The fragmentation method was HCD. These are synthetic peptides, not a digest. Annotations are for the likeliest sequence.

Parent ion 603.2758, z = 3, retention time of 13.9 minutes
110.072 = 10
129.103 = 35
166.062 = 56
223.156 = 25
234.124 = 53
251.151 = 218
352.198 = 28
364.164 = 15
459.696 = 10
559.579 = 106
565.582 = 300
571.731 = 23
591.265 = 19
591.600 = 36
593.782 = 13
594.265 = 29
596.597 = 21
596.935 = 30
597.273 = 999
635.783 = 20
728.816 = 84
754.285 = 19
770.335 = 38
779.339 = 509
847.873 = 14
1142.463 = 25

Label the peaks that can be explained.
Imm-H 110.07
y1-H2O 129.10
a2 223.16
b2 251.15
b3 352.20
y3 364.16
y14(3+) 565.58
y9(2+) 571.73
y5 594.27
precursor-H2O(3+) 597.27
y10(2+) 635.78
y12(2+) 728.82
y6 754.29
y13-H2O(2+) 770.34
y13(2+) 779.34
y14(2+) 847.87
y9 1142.46

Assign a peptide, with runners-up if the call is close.
  IHTGEKPYQC[Carbamidomethyl]TEC[Carbamidomethyl]GK (confidence 99%)